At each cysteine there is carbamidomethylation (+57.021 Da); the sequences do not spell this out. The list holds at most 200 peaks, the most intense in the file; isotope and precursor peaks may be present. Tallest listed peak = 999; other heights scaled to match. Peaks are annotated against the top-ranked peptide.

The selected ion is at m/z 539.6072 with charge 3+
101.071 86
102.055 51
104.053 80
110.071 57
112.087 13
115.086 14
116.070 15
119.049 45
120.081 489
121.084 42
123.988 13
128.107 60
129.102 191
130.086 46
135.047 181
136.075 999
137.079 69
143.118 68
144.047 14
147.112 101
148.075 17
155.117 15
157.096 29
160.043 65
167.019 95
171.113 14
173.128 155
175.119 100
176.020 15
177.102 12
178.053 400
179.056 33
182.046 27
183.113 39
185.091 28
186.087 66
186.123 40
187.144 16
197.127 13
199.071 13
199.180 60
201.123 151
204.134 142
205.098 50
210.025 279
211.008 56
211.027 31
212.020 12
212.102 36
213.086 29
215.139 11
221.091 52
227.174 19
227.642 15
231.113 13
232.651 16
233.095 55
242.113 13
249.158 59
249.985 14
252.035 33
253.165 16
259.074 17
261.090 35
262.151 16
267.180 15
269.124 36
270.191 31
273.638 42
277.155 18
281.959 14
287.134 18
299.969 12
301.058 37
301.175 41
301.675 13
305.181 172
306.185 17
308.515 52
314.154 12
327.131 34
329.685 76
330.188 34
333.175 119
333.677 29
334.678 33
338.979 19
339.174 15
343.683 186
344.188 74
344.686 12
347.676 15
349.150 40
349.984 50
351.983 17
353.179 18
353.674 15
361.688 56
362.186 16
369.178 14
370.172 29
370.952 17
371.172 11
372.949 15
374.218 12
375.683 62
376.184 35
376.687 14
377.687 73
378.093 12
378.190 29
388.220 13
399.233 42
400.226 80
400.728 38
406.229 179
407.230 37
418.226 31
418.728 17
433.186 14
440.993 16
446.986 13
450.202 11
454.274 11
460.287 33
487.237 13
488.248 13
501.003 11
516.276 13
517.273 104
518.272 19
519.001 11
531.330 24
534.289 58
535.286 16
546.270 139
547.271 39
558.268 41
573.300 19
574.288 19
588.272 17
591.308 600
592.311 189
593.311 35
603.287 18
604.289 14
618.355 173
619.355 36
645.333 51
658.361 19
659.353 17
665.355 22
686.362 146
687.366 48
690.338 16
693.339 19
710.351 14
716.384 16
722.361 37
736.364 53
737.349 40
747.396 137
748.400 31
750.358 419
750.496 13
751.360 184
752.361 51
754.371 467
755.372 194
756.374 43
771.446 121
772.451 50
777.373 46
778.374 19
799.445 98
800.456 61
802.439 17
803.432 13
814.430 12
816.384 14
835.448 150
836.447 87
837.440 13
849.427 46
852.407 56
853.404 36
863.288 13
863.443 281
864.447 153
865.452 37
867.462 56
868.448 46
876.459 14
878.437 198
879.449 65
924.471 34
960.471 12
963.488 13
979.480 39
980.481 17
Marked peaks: 147.112 -> y1 +K; 204.134 -> y2 +G; 305.181 -> y3 +T; 406.229 -> y4 +T; 534.289 -> y5 +Q; 591.308 -> y6 +G; 754.371 -> y7 +Y; 377.687 -> y7 2+; 867.462 -> y8 +L; 924.471 -> y9 +G; 270.191 -> b2 +LR; 399.233 -> b3 +E; 546.270 -> b4 +M[+15.9949]; 273.638 -> b4 2+; 693.339 -> b5 +F; 750.358 -> b6 +G; 375.683 -> b6 2+; 863.443 -> b7 +L; 129.102 -> y1-H2O; 130.086 -> y1-NH3; 186.123 -> y2-H2O; 388.220 -> y4-H2O; 516.276 -> y5-H2O; 573.300 -> y6-H2O; 736.364 -> y7-H2O; 737.349 -> y7-NH3; 369.178 -> y7-NH3 2+; 253.165 -> b2-NH3; 686.362 -> b6-CH4SO; 799.445 -> b7-CH4SO; 518.272 -> a4; 722.361 -> a6; 835.448 -> a7; 143.118 -> int(GL-CO); 171.113 -> int(GL); 177.102 -> int(FG-CO); 186.087 -> int(GQ); 205.098 -> int(FG); 221.091 -> int(YG); 249.158 -> int(LY-CO); 269.124 -> int(GQT-H2O); 277.155 -> int(LY); 287.134 -> int(GQT); 349.150 -> int(YGQ); 433.186 -> int(REM[+15.9949]); 101.071 -> Imm-Q; 102.055 -> Imm-E; 104.053 -> Imm-M; 112.087 -> Imm-R-NH3; 120.081 -> Imm-F; 136.075 -> Imm-Y; 121.084 -> Imm-F isotope; 137.079 -> Imm-Y isotope; 306.185 -> y3 isotope; 376.184 -> b6 2+ isotope; 376.687 -> b6 2+ 2nd isotope; 378.190 -> y7 2+ isotope; 407.230 -> y4 isotope; 547.271 -> b4 isotope; 592.311 -> y6 isotope; 593.311 -> y6 2nd isotope; 687.366 -> b6-CH4SO isotope; 751.360 -> b6 isotope; 752.361 -> b6 2nd isotope; 755.372 -> y7 isotope; 756.374 -> y7 2nd isotope; 836.447 -> a7 isotope; 864.447 -> b7 isotope; 865.452 -> b7 2nd isotope
Interpretation: LREM[+15.9949]FGLYGQTTGK, confident
Calculated mass: 1615.8028 Da
Precursor mass error: -1.9 ppm
Backbone bonds with an ion: 12 of 13
Neutral mass: 1615.800 Da
Stretches of unproven order: L1-R2

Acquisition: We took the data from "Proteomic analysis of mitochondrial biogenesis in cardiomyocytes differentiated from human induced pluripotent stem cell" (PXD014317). Organisms in this study: Homo sapiens and Mus musculus. Recorded for this sample: material: heart; time: neonatal (postnatal day 1); extract: mitochondria-enriched protein extract. The sample was digested using trypsin. Spectra were acquired on Q Exactive.